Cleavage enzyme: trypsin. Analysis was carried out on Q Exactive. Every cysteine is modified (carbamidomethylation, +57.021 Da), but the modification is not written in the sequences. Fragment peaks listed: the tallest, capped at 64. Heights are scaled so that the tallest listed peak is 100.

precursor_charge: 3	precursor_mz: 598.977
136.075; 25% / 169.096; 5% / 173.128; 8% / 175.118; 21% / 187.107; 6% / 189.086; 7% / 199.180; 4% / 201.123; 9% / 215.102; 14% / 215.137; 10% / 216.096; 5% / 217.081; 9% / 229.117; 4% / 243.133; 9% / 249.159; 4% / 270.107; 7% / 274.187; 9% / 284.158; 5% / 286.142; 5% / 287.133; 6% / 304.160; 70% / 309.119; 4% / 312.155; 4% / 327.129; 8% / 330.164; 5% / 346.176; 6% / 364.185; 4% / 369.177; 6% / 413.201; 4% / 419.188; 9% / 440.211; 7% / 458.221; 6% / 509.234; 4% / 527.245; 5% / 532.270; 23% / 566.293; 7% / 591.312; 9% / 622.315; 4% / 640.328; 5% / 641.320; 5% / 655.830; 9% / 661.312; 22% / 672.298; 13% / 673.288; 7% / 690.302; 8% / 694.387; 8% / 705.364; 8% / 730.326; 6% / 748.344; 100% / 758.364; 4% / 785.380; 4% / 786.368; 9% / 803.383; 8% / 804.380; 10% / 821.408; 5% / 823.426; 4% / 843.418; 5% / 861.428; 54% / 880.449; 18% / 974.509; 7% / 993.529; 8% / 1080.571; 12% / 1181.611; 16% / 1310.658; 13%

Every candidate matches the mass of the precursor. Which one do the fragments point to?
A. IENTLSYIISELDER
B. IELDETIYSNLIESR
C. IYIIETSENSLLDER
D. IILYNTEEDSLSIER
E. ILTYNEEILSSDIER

Best fit: A
The b and y ions that match come to 11 for A, 2 for B, 4 for C, 2 for D and 3 for E.

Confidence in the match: 99%
Identified fragments:
mz,ion
136.075,imm Y
173.128,internal LS-CO
175.118,y1
189.086,internal SE-CO
201.123,internal LS
215.137,a2
216.096,internal NT
217.081,internal SE
229.117,internal LD
243.133,b2
287.133,y2-NH3
304.160,y2
312.155,internal ISE-H2O
330.164,internal ISE
346.176,internal LSY-H2O
364.185,internal LSY
419.188,y3
440.211,b4-H2O
458.221,b4
532.270,y4
640.328,b6-H2O
661.312,y5
730.326,y6-H2O
748.344,y6
803.383,b7-H2O
804.380,b7-NH3
821.408,b7
843.418,y7-H2O
861.428,y7
974.509,y8
Likely also present: VDATVETSLGEKYEVR (3+), giving b2 215.102, y2 274.187, y4 566.293, y5 694.387, y6 823.426, y7 880.449, y8 993.529, y9 1080.571, y10 1181.611, y11 1310.658